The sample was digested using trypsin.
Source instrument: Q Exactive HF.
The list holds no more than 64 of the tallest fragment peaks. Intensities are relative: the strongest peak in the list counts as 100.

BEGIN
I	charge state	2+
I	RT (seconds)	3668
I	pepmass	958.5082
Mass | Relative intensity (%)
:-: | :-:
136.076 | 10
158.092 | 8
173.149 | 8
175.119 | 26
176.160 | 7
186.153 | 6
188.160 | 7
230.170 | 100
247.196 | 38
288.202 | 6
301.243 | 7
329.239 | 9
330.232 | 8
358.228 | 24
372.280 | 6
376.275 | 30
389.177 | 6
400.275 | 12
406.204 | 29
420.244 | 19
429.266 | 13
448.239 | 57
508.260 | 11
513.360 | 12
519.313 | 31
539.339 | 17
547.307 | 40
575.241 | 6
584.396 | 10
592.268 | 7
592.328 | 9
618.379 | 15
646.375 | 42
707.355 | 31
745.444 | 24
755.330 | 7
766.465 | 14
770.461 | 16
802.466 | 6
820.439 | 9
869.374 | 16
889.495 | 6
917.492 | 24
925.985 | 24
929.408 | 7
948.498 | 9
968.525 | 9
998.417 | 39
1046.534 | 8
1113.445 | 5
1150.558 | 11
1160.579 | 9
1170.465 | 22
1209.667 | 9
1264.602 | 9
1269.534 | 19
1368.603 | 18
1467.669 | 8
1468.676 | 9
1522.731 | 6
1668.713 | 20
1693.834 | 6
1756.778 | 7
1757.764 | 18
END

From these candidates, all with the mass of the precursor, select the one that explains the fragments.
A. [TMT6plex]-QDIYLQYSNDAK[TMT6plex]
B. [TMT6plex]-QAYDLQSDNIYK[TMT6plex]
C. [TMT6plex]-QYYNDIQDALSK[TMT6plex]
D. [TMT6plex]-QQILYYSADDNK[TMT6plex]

[TMT6plex]-QAYDLQSDNIYK[TMT6plex] (B). Per candidate, the matched b and y ions number 2 for A, 13 for B, 2 for C and 2 for D.

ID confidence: 99%
Annotated peaks:
- 376.275: y1
- 539.339: y2
- 766.465: y4
- 968.525: y6
- 1209.667: y8
- 358.228: b1
- 429.266: b2
- 592.328: b3
- 707.355: b4
- 820.439: b5
- 948.498: b6
- 1150.558: b8
- 1264.602: b9
- 1522.731: b11-H2O
- 330.232: a1
- 136.076: Y immonium
- 230.170: intact tag